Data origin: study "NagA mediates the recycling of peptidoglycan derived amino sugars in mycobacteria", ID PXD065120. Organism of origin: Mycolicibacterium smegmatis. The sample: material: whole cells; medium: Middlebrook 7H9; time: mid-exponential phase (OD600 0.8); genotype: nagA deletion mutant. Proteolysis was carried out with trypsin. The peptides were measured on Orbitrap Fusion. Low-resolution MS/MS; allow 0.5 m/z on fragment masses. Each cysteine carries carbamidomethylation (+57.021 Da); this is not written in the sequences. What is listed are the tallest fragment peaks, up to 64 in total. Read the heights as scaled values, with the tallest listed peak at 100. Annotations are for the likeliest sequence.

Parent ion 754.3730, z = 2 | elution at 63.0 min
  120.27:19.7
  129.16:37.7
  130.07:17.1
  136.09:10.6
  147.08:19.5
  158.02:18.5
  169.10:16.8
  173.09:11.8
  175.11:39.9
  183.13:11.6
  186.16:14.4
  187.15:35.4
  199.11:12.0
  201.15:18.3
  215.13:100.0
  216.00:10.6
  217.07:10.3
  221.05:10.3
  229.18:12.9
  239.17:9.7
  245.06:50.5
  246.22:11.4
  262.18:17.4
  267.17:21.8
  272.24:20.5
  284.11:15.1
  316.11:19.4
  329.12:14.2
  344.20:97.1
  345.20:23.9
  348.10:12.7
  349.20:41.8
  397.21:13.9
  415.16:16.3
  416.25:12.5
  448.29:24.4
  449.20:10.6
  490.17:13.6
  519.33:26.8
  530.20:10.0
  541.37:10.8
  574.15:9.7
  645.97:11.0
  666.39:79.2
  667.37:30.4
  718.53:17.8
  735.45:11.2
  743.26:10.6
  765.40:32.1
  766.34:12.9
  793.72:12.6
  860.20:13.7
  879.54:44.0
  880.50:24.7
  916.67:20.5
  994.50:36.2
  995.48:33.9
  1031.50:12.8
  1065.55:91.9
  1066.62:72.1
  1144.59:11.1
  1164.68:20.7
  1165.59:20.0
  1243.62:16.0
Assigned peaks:
ion	m/z
y1 +R	175.11
y2 +S	262.18
y3 +S	349.20
y4 +V	448.29
y5 +A	519.33
y6 +F	666.39
y7 +V	765.40
y8 +N	879.54
y9 +D	994.50
y10 +A	1065.55
y11 +V	1164.68
b2 +VD	215.13
b3 +E	344.20
b7	743.26
a2	187.15
a3	316.11
a4	415.16
y6 iso1	667.37
y7 iso1	766.34
y8 iso1	880.50
y10 iso1	1066.62
Plausible peptides:
1. VDEVADNVFAVSSR (0.99)
Precursor mass error: +0.0 ppm
Backbone bonds with an ion: 12 of 13
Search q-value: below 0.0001
Species: Mycolicibacterium smegmatis